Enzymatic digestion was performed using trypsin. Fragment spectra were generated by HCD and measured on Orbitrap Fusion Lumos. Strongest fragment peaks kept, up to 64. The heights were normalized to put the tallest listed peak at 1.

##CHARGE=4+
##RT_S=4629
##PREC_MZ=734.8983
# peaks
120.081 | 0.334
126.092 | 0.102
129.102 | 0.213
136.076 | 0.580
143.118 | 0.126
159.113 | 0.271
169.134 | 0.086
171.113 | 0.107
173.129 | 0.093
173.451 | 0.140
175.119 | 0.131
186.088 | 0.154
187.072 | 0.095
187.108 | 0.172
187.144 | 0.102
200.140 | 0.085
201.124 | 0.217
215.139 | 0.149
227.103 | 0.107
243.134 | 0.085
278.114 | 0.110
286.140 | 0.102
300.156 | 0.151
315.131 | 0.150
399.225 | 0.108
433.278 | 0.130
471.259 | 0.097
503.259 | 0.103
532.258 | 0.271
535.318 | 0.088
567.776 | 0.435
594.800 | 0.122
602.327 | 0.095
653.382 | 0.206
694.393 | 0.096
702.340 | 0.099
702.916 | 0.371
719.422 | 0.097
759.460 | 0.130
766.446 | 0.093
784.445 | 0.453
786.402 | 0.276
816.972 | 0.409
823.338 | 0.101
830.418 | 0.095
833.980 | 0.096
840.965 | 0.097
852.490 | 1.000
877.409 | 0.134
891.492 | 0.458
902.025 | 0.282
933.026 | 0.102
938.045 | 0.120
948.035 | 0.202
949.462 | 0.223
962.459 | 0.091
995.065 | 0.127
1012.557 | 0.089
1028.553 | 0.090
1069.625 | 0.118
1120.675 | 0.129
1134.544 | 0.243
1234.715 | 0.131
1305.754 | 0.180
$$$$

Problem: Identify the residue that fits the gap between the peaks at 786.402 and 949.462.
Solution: Gap: 163.060 | Match: tyrosine (Y) | Residue mass: 163.063

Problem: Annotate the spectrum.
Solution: 120.081 is imm F; 126.092 is y3+++; 129.102 is y1-H2O; 136.076 is imm Y; 143.118 is int. AV-CO; 159.113 is a2; 171.113 is int. AV; 186.088 is int. NA; 187.072 is int. AD; 187.108 is b2; 187.144 is int. TI-CO; 215.139 is int. TI; 278.114 is int. YN; 286.140 is int. VAD; 300.156 is int. ADI; 399.225 is int. VADI; 433.278 is y4; 532.258 is b10++; 567.776 is b11++; 653.382 is y13++; 702.916 is y14++; 759.460 is y15++; 786.402 is b8; 816.972 is y16++; 852.490 is y17++; 902.025 is y18++; 949.462 is b9; 1120.675 is y11; 1134.544 is b11; 1234.715 is y12; 1305.754 is y13

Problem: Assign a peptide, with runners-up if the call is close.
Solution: SVGKVDEAYNAVADIVANGGTILFVGTKK - 99%

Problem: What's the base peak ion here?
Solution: What appears at m/z 852.490 is y17++, namely the last 17 residues (ADIVANGGTILFVGTKK), charge 2+.